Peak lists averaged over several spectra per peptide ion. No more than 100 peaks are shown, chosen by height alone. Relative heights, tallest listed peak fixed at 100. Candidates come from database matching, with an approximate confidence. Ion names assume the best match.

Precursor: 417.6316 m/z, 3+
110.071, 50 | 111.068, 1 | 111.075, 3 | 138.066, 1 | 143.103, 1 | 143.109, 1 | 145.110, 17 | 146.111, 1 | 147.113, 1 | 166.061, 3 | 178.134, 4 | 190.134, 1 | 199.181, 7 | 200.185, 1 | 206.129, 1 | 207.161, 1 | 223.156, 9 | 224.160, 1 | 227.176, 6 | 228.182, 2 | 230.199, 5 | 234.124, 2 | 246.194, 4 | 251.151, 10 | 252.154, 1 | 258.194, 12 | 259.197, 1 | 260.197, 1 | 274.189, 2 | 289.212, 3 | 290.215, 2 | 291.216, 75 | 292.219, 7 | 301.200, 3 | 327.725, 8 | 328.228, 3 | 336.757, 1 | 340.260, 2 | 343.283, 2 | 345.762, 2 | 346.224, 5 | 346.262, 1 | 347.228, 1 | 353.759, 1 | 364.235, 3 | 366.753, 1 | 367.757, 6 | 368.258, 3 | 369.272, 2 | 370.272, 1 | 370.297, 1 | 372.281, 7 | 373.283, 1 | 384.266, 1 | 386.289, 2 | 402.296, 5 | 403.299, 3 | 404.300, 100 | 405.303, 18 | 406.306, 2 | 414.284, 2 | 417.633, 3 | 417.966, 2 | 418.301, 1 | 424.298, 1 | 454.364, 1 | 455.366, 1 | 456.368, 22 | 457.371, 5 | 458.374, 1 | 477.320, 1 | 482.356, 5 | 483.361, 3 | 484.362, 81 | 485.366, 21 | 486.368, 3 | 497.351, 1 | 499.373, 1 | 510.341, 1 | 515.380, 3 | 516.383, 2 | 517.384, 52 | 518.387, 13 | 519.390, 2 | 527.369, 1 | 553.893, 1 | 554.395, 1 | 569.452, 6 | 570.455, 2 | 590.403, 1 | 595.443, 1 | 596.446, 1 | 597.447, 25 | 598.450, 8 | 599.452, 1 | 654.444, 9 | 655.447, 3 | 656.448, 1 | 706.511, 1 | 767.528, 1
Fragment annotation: 291.216: y1 | 146.111: y1++ | 404.300: y2 | 517.384: y3 | 654.444: y4 | 327.725: y4++ | 767.528: y5 | 384.266: y5++ | 497.351: y7++ | 258.194: b1 | 484.362: b3 | 597.447: b4 | 367.757: b5++ | 424.298: b6++ | 274.189: y1-NH3 | 386.289: y2-H2O | 499.373: y3-H2O | 230.199: a1 | 343.283: a2 | 456.368: a3 | 569.452: a4 | 417.633: precursor+++ | 199.181: internal LL-CO | 223.156: internal IH-CO | 227.176: internal LL | 251.151: internal IH | 340.260: internal LLI | 364.235: internal LIH | 477.320: internal LLIH | 110.071: imm H | 145.110: tag ion | 111.075: imm H 13C | 200.185: internal LL-CO 13C | 224.160: internal IH-CO 13C | 228.182: internal LL 13C | 252.154: internal IH 13C | 259.197: b1 13C | 292.219: y1 13C | 328.228: y4++ 13C | 368.258: b5++ 13C | 405.303: y2 13C | 406.306: y2 13C2 | 417.966: precursor+++ 13C | 418.301: precursor+++ 13C2 | 457.371: a3 13C | 458.374: a3 13C2 | 485.366: b3 13C | 486.368: b3 13C2 | 518.387: y3 13C | 519.390: y3 13C2 | 570.455: a4 13C | 598.450: b4 13C | 599.452: b4 13C2 | 655.447: y4 13C | 656.448: y4 13C2
Candidate: [iTRAQ4plex]-ILLIHLLK[iTRAQ4plex] (confidence 99%)
Elemental formula: C56[13C]6H111N13[15N]2O11; Monoisotopic mass: 1249.8729 Da; Matched intensity: 88%; Bond coverage: 6 of 7

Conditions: The sample was prepared from Plasmodium falciparum. Fragmentation was done with HCD.